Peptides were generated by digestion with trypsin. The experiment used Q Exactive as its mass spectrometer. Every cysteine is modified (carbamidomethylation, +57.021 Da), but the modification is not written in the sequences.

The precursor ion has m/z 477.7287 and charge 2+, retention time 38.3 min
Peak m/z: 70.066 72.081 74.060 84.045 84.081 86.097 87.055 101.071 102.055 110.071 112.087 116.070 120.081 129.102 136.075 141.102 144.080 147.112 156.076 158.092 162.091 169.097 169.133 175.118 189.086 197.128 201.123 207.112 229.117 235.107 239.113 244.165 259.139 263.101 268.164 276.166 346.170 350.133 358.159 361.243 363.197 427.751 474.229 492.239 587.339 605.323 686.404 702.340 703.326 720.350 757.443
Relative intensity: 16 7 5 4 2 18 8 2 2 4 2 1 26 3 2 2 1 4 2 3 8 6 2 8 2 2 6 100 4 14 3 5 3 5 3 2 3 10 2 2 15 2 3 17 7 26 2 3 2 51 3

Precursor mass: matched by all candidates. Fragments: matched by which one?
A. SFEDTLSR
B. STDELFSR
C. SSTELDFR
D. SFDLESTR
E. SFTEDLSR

Option D. Matched b and y ions stand at 3 for A, 2 for B, 1 for C, 8 for D and 3 for E.

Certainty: 0.99
Peaks accounted for: y1 = 175.118 | y2 = 276.166 | y3 = 363.197 | y4 = 492.239 | y5 = 605.323 | y6 = 720.350 | b2 = 235.107 | b3 = 350.133 | y1-NH3 = 158.092 | y2-NH3 = 259.139 | y3-NH3 = 346.170 | y4-H2O = 474.229 | y6-H2O = 702.340 | y6-NH3 = 703.326 | a2 = 207.112 | internal-ST = 189.086 | internal-DL-CO = 201.123 | internal-DL = 229.117 | internal-FD = 263.101 | internal-DLE = 358.159 | T immonium = 74.060 | E-H2O immonium = 84.045 | L/I immonium = 86.097 | E immonium = 102.055 | R-NH3 immonium = 112.087 | F immonium = 120.081